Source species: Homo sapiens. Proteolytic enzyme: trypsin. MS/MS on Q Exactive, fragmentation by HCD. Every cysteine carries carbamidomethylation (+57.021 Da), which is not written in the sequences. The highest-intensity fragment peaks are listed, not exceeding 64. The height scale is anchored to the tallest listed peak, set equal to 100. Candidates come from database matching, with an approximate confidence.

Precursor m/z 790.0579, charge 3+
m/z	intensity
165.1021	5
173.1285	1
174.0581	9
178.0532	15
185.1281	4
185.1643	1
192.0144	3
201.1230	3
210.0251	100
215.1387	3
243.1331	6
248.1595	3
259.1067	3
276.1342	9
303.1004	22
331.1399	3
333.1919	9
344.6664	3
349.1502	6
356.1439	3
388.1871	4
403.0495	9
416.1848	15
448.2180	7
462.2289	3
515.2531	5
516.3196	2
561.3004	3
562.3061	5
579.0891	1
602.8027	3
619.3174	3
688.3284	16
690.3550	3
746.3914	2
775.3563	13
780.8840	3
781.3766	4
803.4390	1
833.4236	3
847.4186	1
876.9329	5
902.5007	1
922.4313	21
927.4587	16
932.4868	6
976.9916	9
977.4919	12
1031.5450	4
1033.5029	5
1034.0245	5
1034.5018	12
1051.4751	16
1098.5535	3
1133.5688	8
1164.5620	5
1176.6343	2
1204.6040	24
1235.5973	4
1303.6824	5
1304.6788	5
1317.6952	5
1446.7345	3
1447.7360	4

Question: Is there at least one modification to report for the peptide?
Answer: Yes, as follows: acetylation on the N-terminus.

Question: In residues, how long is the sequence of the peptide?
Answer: The peptide has 19 residues.

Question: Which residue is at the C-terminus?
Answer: Residue: lysine (K).

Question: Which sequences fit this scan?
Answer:
* (ac)-MELVTFRDVAIEFSPEEWK - almost certain, 99%

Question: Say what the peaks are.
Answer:
b(10) 1204.60
b(2) 303.10
y(7) 922.43
y(8) 1051.48
y(15)^2+ 927.46
y(5) 688.33
b(3) 416.18
y(6) 775.36
y(16)^2+ iso1 977.49
b(8) 1034.50
y(16)^2+ 976.99
b(1) 174.06
y(2) 333.19
b(9) 1133.57
internal EL 243.13
b(11) 1317.70
y(14)^2+ 876.93
b(4) 515.25
y(9) 1164.56
b(12) iso1 1447.74
y(6)^2+ 388.19
internal AI 185.13
y(10) 1235.60
b(12) 1446.73
b(10)^2+ 602.80
internal PEE 356.14
internal VT 201.12
internal EL-28 215.14
y(3) 462.23
y(5)^2+ 344.67
internal VT-28 173.13

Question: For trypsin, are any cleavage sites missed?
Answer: After R7; 1 in total.

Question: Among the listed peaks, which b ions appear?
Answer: b1, b2, b3, b4, b8, b9, b10, b11 and b12.